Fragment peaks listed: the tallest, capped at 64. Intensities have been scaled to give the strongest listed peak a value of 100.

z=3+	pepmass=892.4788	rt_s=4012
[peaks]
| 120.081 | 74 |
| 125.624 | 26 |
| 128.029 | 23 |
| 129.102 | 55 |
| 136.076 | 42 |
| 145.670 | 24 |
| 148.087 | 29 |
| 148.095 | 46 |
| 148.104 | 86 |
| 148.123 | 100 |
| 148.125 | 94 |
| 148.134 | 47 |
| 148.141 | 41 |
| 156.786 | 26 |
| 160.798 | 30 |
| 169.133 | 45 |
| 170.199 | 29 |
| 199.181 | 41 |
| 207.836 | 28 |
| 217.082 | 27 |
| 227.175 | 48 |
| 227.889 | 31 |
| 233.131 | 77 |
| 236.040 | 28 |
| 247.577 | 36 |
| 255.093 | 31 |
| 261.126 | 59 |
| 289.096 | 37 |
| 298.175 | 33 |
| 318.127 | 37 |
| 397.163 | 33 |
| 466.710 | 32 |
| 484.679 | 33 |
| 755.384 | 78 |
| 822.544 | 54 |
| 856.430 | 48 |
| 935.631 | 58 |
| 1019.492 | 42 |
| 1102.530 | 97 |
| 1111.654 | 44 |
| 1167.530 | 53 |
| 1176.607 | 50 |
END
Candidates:
  ILGLKPTVIFADQIM[Oxidation]YTGFAYAAR, probability 90%
Modifications: oxidation on M15
Calculated mass: 2674.4193 Da
Mass error: -1.8 ppm
Intensity explained: 31%
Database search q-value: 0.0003
Protein: DNA-directed RNA polymerase subunit beta' (rpoC, P0A8T8)
Protein's organism: Escherichia coli
What each peak is:
* 1102.53 = y10-CH4SO
* 755.38 = y7
* 120.08 = immonium F
* 935.63 = b9
* 822.54 = b8
* 227.18 = b2
* 856.43 = y8
* 1019.49 = y9
* 136.08 = immonium Y
* 199.18 = a2
* 298.18 = int(PTV)

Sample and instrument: The sample under study is from Escherichia coli. Cleaved with trypsin. Instrument used: Q Exactive.